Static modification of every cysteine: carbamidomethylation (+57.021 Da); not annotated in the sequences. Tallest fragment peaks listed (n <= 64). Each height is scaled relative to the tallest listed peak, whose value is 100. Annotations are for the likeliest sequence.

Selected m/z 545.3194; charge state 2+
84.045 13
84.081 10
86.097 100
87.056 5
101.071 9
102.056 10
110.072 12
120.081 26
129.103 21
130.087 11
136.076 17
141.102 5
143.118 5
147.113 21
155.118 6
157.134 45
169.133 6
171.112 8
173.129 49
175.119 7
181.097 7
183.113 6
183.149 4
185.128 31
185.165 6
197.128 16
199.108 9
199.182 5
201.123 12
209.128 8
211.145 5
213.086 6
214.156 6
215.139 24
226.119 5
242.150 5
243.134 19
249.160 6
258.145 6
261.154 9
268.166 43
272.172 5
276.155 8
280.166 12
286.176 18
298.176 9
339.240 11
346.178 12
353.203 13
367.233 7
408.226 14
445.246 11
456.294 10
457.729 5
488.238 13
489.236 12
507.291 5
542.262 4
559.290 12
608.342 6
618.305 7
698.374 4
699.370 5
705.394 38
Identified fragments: 147.113 (y1) | 261.154 (y2) | 408.226 (y3) | 507.291 (y4) | 608.342 (y5) | 705.394 (y6) | 353.203 (y6(2+)) | 185.128 (b2) | 286.176 (b3) | 129.103 (y1-18) | 130.087 (y1-17) | 268.166 (b3-18) | 367.233 (b4-18) | 157.134 (a2) | 169.133 (internal-VP-28) | 171.112 (internal-PT-28) | 173.129 (internal-TV-28) | 181.097 (internal-PT-18) | 183.113 (internal-TV-18) | 197.128 (internal-VP) | 199.108 (internal-PT) | 201.123 (internal-TV) | 215.139 (internal-LT) | 280.166 (internal-TVP-18) | 298.176 (internal-TVP) | 445.246 (internal-PTVF) | 559.290 (internal-PTVFN) | 84.081 (immonium K-17) | 86.097 (immonium L/I) | 87.056 (immonium N) | 120.081 (immonium F)
Proposed peptide: ALTVPTVFNK 99%
Elemental formula: C51H84N12O14; Monoisotopic mass: 1088.6230 Da; Share of listed intensity explained: 70%; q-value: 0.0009; Protein match: DNA ligase 1 (lig-1, Q27474); Residues: 129-138; Measured neutral mass: 1088.624 Da

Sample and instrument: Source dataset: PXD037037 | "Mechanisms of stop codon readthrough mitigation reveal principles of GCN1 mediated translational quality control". Species in the dataset: Caenorhabditis elegans and Homo sapiens. Protease for the digest: trypsin. Which instrument and fragmentation? Q Exactive HF and HCD.